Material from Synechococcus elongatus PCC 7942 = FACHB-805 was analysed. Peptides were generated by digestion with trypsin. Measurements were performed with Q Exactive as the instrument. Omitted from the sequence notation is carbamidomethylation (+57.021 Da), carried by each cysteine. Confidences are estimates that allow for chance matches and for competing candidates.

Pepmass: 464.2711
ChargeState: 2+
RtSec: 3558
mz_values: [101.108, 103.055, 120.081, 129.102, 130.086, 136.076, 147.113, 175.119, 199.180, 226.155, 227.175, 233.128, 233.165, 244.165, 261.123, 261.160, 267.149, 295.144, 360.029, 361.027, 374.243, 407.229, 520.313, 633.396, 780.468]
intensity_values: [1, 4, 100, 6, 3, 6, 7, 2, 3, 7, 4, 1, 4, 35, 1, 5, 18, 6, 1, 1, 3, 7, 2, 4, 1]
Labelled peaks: 147.113 y(1), 244.165 y(2), 407.229 y(3), 520.313 y(4), 633.396 y(5), 780.468 y(6), 295.144 b(2), 129.102 y(1)-H2O, 130.086 y(1)-NH3, 226.155 y(2)-H2O, 267.149 a(2), 199.180 internal LL-CO, 227.175 internal LL, 233.128 internal YP-CO, 233.165 internal FL-CO, 261.123 internal YP, 261.160 internal FL, 374.243 internal FLL, 101.108 immonium K, 120.081 immonium F, 136.076 immonium Y
Assignment: FFLLYPK (very strong)
Modifications: none; Molecular formula: C50H70N8O9; Theoretical neutral mass: 926.5266 Da; Bonds covered: 6 of 6; Observed mass: 926.528 Da; Residues whose order the peaks leave open: none